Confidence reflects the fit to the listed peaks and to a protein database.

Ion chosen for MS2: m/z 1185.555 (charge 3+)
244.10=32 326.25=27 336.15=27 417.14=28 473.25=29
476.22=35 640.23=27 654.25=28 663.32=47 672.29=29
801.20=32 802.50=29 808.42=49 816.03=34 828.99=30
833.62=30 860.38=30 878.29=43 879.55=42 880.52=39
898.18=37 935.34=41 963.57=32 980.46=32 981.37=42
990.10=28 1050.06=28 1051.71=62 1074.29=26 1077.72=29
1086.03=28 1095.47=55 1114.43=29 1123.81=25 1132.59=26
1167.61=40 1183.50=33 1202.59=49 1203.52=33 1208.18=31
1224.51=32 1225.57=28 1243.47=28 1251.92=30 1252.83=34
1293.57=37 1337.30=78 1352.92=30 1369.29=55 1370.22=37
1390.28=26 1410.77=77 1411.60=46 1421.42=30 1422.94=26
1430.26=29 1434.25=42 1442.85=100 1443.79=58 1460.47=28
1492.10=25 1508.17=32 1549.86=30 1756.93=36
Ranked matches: {"AGGANSNVFSM(+15.99)FEQTQIQEFKEAFTIMDQNR": "probable, 90%"}
Monoisotopic mass: 3553.6242 Da; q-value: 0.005; Organism: Homo sapiens; Measured neutral mass: 3553.643 Da
Labelled peaks:
417.14,y3
663.32,y5
1095.47,y9
1224.51,y10
1352.92,y11
1756.93,y14
935.34,y15^2
1050.06,y17^2
1114.43,y18^2
1251.92,y20^2
1369.29,y22^2
1442.85,y23^2
1492.10,y24^2
336.15,b8^2
1390.28,b25^2
654.25,b8-NH3
1243.47,y20-H2O^2 or y20-NH3^2
1225.57,y10+i

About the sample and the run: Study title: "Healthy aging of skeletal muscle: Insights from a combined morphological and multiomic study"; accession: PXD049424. The biological source of the sample is Homo sapiens. Proteins were digested with trypsin. The instrument was Orbitrap Fusion Lumos, and the fragmentation method was HCD. MS2 resolution: low (0.5 m/z tolerance).